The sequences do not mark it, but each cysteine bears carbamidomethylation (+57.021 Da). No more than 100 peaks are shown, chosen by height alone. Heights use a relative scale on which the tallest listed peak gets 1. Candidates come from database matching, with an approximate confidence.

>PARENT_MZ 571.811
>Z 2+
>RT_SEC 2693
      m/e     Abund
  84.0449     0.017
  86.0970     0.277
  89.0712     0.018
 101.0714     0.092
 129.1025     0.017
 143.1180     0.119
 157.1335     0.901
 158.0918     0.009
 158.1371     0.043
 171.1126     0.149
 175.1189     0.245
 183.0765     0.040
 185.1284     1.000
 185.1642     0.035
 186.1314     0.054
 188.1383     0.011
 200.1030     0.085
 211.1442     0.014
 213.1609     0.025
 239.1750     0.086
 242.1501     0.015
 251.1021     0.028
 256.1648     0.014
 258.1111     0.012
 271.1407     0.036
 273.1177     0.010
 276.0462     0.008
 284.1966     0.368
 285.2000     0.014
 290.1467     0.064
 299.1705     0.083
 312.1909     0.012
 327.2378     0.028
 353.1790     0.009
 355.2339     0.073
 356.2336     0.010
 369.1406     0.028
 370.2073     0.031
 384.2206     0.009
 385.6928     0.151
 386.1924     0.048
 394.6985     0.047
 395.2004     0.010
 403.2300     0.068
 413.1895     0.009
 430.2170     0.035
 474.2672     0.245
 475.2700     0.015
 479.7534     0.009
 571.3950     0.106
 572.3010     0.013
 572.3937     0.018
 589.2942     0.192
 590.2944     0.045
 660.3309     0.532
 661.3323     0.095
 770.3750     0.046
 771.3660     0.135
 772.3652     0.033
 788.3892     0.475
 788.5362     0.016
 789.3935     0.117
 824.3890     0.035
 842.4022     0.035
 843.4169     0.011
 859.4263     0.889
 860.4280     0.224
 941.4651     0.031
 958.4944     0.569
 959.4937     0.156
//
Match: AIVAQADALDR
Reliability: firm, 99%
Alternative assignments: none
Calculated monoisotopic mass: 1141.6091 Da
Intensity explained: 94%
Backbone bonds with an ion: 9 of 10
Observed mass: 1141.607 Da
Fragment matches: 84.04 Q-NH3 immonium, 86.10 L/I immonium, 101.07 Q immonium, 143.12 internal VA-CO, 157.13 a2, 158.09 y1-NH3, 158.14 a2 13C, 171.11 internal VA, 175.12 y1, 185.13 b2, 185.16 internal IV-CO, 186.13 b2 13C, 200.10 internal AQ, 213.16 internal IV, 271.14 internal AQA, 273.12 y2-NH3, 284.20 b3, 285.20 b3 13C, 290.15 y2, 299.17 internal VAQ, 327.24 a4, 355.23 b4, 356.23 b4 13C, 370.21 internal VAQA, 385.69 y7-H2O²⁺, 386.19 y7-H2O²⁺ 13C, 394.70 y7²⁺, 395.20 y7²⁺ 13C, 403.23 y3, 430.22 y8²⁺, 474.27 y4, 475.27 y4 13C, 479.75 y9²⁺, 589.29 y5, 590.29 y5 13C, 660.33 y6, 661.33 y6 13C, 770.38 y7-H2O, 771.37 y7-NH3, 772.37 y7-NH3 13C, 788.39 y7, 789.39 y7 13C, 842.40 y8-NH3, 859.43 y8, 860.43 y8 13C, 941.47 y9-NH3, 958.49 y9, 959.49 y9 13C

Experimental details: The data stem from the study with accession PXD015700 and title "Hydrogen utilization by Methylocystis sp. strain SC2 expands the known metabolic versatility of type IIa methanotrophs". Material from Methylocystis hydrogenophila was analysed. Experimental condition: strain: SC2; material: cells. Digested with trypsin. The instrument was Q Exactive.